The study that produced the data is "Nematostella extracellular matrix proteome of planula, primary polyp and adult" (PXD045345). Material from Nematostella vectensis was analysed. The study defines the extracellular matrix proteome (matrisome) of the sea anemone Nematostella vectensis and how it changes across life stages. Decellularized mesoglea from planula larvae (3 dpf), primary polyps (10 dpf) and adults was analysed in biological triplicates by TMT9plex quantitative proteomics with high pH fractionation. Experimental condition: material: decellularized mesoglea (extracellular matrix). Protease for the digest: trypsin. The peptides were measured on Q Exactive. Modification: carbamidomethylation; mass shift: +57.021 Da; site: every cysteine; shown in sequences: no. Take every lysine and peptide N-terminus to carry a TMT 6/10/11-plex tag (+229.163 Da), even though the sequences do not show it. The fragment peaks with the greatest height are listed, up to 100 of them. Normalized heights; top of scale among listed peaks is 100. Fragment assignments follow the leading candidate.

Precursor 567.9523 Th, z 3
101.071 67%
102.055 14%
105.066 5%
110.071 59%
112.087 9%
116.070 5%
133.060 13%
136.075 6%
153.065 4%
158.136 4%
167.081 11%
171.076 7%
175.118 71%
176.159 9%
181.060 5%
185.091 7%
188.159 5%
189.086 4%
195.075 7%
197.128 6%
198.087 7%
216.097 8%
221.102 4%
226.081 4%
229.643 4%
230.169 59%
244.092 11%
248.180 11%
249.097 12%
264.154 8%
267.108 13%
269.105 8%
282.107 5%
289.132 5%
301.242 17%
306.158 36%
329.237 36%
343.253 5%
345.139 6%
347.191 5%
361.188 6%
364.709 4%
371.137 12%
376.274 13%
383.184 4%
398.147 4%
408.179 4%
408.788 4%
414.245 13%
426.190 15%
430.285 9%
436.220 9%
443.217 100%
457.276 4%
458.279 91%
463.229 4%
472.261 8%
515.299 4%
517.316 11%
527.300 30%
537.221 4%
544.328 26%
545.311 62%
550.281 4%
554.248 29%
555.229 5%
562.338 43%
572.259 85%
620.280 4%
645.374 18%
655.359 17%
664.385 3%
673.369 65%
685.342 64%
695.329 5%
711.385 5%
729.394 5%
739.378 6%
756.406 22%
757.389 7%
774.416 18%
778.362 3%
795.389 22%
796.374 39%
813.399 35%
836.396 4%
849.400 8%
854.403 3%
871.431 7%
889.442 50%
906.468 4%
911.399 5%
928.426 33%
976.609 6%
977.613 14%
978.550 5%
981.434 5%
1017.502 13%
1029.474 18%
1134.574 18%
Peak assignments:
- 101.071: Imm-Q
- 102.055: Imm-E
- 110.071: Imm-H
- 112.087: Imm-R-NH3
- 175.118: y1
- 198.087: internal-SQ-H2O
- 216.097: internal-SQ
- 230.169: cleaved tag
- 244.092: internal-DQ
- 249.097: internal-EH-H2O
- 267.108: internal-EH
- 269.105: internal-HM
- 289.132: y2-NH3
- 301.242: a1
- 306.158: y2
- 329.237: b1
- 345.139: internal-ESQ
- 398.147: internal-EHM
- 426.190: y3-NH3
- 430.285: a2
- 443.217: y3
- 458.279: b2
- 517.316: a3
- 527.300: b3-H2O
- 545.311: b3
- 554.248: y4-H2O
- 555.229: y4-NH3
- 572.259: y4
- 645.374: a4
- 655.359: b4-H2O
- 673.369: b4
- 685.342: y5
- 756.406: b5-H2O
- 757.389: b5-NH3
- 774.416: b5
- 795.389: y6-H2O
- 796.374: y6-NH3
- 813.399: y6
- 871.431: b6-H2O
- 889.442: b6
- 911.399: y7-NH3
- 928.426: y7
- 1017.502: b7
- 1029.474: y8
First choice: VESQTDQLEHMR (very high, 99%)
Modified residues: only the fixed ones | Error: -0.2 ppm | Explained intensity: 76% | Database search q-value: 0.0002 | From protein: Uncharacterized protein (NEMVEDRAFT_v1g210639, A7SDL4) | Location: 90-101 | Taxon: Nematostella vectensis | Order not fixed by the main ion series: none